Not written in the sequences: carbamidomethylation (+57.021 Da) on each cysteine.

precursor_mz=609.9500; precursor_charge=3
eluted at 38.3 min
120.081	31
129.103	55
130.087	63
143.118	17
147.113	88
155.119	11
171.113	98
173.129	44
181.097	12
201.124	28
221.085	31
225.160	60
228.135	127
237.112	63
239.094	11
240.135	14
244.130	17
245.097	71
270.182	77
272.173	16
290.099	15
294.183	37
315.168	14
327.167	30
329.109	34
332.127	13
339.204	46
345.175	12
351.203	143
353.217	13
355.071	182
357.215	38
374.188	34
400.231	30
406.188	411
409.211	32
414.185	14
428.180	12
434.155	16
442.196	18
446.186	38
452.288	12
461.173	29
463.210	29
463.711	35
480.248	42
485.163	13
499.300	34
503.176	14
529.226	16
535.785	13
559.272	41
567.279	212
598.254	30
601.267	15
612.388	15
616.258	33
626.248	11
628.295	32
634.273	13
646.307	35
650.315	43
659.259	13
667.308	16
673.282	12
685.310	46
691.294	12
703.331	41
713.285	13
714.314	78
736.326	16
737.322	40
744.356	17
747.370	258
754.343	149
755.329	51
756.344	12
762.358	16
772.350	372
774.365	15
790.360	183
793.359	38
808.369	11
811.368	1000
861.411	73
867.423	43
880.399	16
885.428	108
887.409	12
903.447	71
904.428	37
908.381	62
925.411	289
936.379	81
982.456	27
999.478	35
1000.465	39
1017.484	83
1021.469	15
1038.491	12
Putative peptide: IGVSSDSGSINPM[Oxidation]SEGFK [90%]
Elemental formula: C76H122N20O30S; Theoretical neutral mass: 1826.8356 Da; Matched intensity: 76%; Bond coverage: 15 of 17; Observed mass: 1826.828 Da; Residues the ladder does not order: I1-G2, S5-D6
Ion assignments:
mz,ion
120.081,F immonium
129.103,y1-H2O
130.087,y1-NH3
143.118,a2
147.113,y1
171.113,b2
173.129,internal SI-CO
201.124,internal SI
228.135,internal IN
244.130,internal GVS
245.097,internal PM[Oxidation]
270.182,b3
290.099,internal SSD
294.183,y2
315.168,internal SIN
332.127,internal PM[Oxidation]S
339.204,b4-H2O
345.175,internal SGSI
351.203,y3
357.215,b4
374.188,y7-CH4SO²⁺
406.188,y7²⁺
461.173,internal PM[Oxidation]SE
463.210,y8²⁺
480.248,y4
559.272,b6
567.279,y5
628.295,b7-H2O
646.307,b7
650.315,y6-CH4SO
685.310,b8-H2O
703.331,b8
714.314,y6
736.326,y14²⁺
747.370,y7-CH4SO
772.350,b9-H2O
790.360,b9
793.359,y7-H2O
811.368,y7
861.411,y8-CH4SO
885.428,b10-H2O
903.447,b10
908.381,y8-NH3
925.411,y8
999.478,b11-H2O
1000.465,b11-NH3
1017.484,b11
1021.469,y9-NH3
1038.491,y9

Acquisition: Sampled organism(s): Homo sapiens. Protease: trypsin. Fragmentation used: HCD.